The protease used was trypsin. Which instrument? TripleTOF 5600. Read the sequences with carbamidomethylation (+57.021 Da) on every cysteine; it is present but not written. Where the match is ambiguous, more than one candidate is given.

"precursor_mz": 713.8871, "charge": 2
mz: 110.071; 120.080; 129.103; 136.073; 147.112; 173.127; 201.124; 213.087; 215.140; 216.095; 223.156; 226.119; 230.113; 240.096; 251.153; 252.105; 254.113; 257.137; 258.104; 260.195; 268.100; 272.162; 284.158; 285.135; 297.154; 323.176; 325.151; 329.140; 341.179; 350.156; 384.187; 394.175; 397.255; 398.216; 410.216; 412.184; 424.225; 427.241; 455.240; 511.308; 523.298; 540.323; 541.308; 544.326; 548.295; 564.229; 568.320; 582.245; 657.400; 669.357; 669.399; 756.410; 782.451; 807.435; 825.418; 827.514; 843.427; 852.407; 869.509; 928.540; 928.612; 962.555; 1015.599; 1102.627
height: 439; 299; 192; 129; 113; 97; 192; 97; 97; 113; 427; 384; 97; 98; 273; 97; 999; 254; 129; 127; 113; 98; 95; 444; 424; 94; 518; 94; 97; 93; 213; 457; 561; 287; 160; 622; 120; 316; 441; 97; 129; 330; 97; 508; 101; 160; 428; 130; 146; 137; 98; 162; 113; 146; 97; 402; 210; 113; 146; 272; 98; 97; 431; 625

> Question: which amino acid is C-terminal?
Lysine, written K.

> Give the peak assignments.
110.071: immonium H; 120.080: immonium F; 129.103: y1-H2O; 147.112: y1; 215.140: internal TI; 223.156: internal HI-CO; 226.119: a3; 230.113: internal AAS; 251.153: internal HI; 254.113: b3; 260.195: y2; 272.162: internal TIG; 285.135: internal FH; 297.154: a4; 325.151: b4; 384.187: a5; 394.175: b5-H2O; 397.255: y3; 398.216: internal LFH; 412.184: b5; 455.240: internal GLFH; 544.326: y4; 582.245: b7-H2O; 657.400: y5; 827.514: y7; 1015.599: y9; 1102.627: y10

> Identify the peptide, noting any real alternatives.
(pyro)-QAAASSTIGLFHIK
ID confidence: almost certain, 99%
Close rivals: nothing close

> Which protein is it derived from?
Maestro heat like repeat family member 2B (MROH2B, G1U8H3), residues 948 to 961.

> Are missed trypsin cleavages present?
Zero missed sites.